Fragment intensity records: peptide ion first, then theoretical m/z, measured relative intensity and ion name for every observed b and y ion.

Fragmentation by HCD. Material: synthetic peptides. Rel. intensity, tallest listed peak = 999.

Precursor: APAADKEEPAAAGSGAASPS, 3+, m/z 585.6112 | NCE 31
[106.050, 30] y1;[169.097, 80] b2;[203.103, 999] y2;[240.134, 80] b3;[290.135, 100] y3;
[311.171, 50] b4;[426.198, 30] b5;[455.219, 30] b9²⁺;[490.738, 60] b10²⁺;[526.256, 100] b11²⁺;
[554.293, 30] b6;[561.775, 70] b12²⁺;[590.286, 60] b13²⁺;[633.802, 30] b14²⁺;[662.312, 140] b15²⁺;
[683.336, 20] b7;[697.831, 100] b16²⁺;[733.350, 30] b17²⁺;[776.866, 20] b18²⁺;[812.378, 80] b8;
[909.431, 20] b9;[943.448, 10] y12;[980.468, 40] b10;[1051.505, 50] b11;[1122.543, 40] b12

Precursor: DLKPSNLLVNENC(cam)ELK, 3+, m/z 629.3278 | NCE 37
[147.113, 290] y1;[229.118, 90] b2;[260.197, 230] y2;[357.213, 40] b3;[384.716, 30] b7²⁺;
[389.239, 40] y3;[541.298, 50] b5;[549.270, 210] y4;[655.341, 989] b6;[663.313, 350] y5;
[768.425, 999] b7;[792.356, 260] y6;[881.509, 190] b8;[906.399, 849] y7;[1005.467, 470] y8;
[1118.551, 90] y9

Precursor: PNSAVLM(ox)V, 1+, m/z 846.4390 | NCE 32
[212.103, 280] b2;[265.122, 250] y2;[299.135, 440] b3;[370.172, 999] b4;[378.206, 160] y3;
[469.241, 689] b5;[477.274, 30] y4;[582.325, 280] b6;[729.360, 70] b7

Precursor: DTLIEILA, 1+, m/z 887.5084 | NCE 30
[203.139, 150] y2;[217.082, 160] b2;[330.166, 729] b3;[443.250, 549] b4;[572.293, 999] b5;
[685.377, 210] b6

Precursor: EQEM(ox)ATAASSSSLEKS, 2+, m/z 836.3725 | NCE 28
[234.145, 370] y2;[258.108, 250] b2;[363.187, 200] y3;[387.151, 140] b3;[476.271, 120] y4;
[534.186, 60] b4;[563.304, 180] y5;[605.224, 90] b5;[643.301, 50] y13²⁺;[650.336, 190] y6;
[706.271, 40] b6;[707.822, 80] y14²⁺;[737.368, 290] y7;[771.851, 20] y15²⁺;[777.308, 70] b7;
[824.400, 769] y8;[848.345, 60] b8;[895.437, 929] y9;[966.474, 949] y10;[1067.521, 999] y11;
[1138.559, 669] y12;[1285.594, 230] y13;[1414.637, 240] y14

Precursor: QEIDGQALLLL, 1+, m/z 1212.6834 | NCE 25
[371.193, 70] b3;[486.219, 60] b4;[543.241, 90] b5;[671.299, 160] b6;[742.337, 390] b7;
[855.421, 679] b8;[968.505, 999] b9;[1081.589, 669] b10

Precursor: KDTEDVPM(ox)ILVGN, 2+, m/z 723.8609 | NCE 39
[133.061, 380] y1;[190.082, 370] y2;[244.129, 140] b2;[289.151, 120] y3;[344.661, 30] b6²⁺;
[345.177, 30] b3;[393.187, 300] b7²⁺;[466.705, 120] b8²⁺;[474.219, 90] b4;[589.246, 230] b5;
[688.315, 999] b6;[759.407, 20] y7;[785.368, 30] b7;[932.403, 450] b8;[1045.487, 190] b9;
[1158.571, 20] b10

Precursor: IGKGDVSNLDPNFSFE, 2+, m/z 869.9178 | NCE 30
[148.060, 220] y1;[171.113, 30] b2;[295.129, 799] y2;[299.208, 50] b3;[356.229, 50] b4;
[382.161, 100] y3;[471.256, 120] b5;[500.259, 70] b10²⁺;[529.229, 90] y4;[570.325, 260] b6;
[605.807, 110] b12²⁺;[657.357, 180] b7;[679.341, 130] b13²⁺;[722.857, 60] b14²⁺;[740.325, 440] y6;
[771.400, 160] b8;[884.484, 230] b9;[999.511, 999] b10;[1210.606, 210] b12;[1357.675, 140] b13;
[1444.707, 120] b14

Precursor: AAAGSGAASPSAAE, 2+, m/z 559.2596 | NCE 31
[143.081, 180] b2;[148.060, 999] y1;[214.119, 70] b3;[219.098, 669] y2;[271.140, 50] b4;
[290.135, 50] y3;[358.172, 80] b5;[415.194, 90] b6;[474.219, 500] y5;[486.231, 150] b7;
[557.268, 200] b8;[561.251, 160] y6;[644.300, 260] b9;[828.385, 150] b11;[899.422, 210] b12;
[970.459, 70] b13

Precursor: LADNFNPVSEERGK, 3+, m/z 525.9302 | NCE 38
[147.113, 30] y1;[185.128, 200] b2;[204.134, 30] y2;[300.155, 50] b3;[353.180, 30] y6²⁺;
[360.235, 100] y3;[402.714, 20] y7²⁺;[414.198, 90] b4;[451.241, 230] y8²⁺;[489.278, 220] y4;
[508.262, 50] y9²⁺;[561.267, 80] b5;[581.796, 20] y10²⁺;[618.321, 110] y5;[675.310, 120] b6;
[696.331, 10] y12²⁺;[705.353, 999] y6;[731.850, 20] y13²⁺;[772.362, 10] b7;[804.421, 170] y7;
[901.474, 869] y8;[1015.517, 190] y9;[1162.585, 30] y10

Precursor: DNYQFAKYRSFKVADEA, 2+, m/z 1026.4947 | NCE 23
[230.077, 30] b2;[504.230, 40] y5;[521.199, 50] b4;[632.325, 80] y6;[668.267, 50] b5;
[739.305, 30] b6;[774.883, 220] b12²⁺;[779.393, 20] y7;[824.418, 470] b13²⁺;[830.428, 30] y14²⁺;
[859.936, 360] b14²⁺;[866.425, 30] y8;[911.960, 40] y15²⁺;[917.450, 999] b15²⁺;[968.981, 500] y16²⁺;
[981.971, 669] b16²⁺;[1022.527, 40] y9;[1185.590, 100] y10;[1186.564, 60] b9;[1313.685, 50] y11;
[1384.722, 50] y12;[1420.664, 50] b11;[1531.790, 30] y13;[1548.759, 60] b12